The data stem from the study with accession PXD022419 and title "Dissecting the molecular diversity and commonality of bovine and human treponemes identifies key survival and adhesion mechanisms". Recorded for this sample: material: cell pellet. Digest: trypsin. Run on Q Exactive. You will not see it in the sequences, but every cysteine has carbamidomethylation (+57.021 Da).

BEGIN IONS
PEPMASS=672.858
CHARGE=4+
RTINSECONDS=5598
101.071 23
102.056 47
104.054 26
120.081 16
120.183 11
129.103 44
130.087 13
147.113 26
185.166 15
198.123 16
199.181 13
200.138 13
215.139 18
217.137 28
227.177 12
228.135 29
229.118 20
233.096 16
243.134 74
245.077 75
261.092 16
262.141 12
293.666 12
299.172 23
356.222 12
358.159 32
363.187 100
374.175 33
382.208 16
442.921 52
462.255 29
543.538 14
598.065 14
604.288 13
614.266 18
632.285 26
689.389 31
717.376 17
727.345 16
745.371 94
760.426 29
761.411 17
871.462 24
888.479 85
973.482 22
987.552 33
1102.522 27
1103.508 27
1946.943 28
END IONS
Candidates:
1. GTSKEEIIDELLEMLVQANLVTDK (very high)
Monoisotopic mass: 2687.3939 Da
Assignments:
| m/z | ion |
|---|---|
| 101.071 | immonium Q |
| 102.056 | immonium E |
| 104.054 | immonium M |
| 129.103 | y(1)-18 |
| 130.087 | y(1)-17 |
| 147.113 | y(1) |
| 199.181 | int. II-28 |
| 200.138 | int. VQ-28 |
| 215.139 | int. EI-28 |
| 227.177 | int. II |
| 228.135 | int. VQ |
| 229.118 | int. ID |
| 233.096 | int. EM-28 |
| 243.134 | int. EI |
| 245.077 | int. DE |
| 261.092 | int. EM |
| 262.141 | y(2) |
| 299.172 | int. VQA |
| 358.159 | int. IDE |
| 363.187 | y(3) |
| 374.175 | int. LEM |
| 462.255 | y(4) |
| 614.266 | b(6)-18 |
| 632.285 | b(6) |
| 689.389 | y(6) |
| 717.376 | a(7) |
| 745.371 | b(7) |
| 760.426 | y(7) |
| 871.462 | y(8)-17 |
| 888.479 | y(8) |
| 973.482 | b(9) |
| 987.552 | y(9) |
| 1102.522 | b(10) |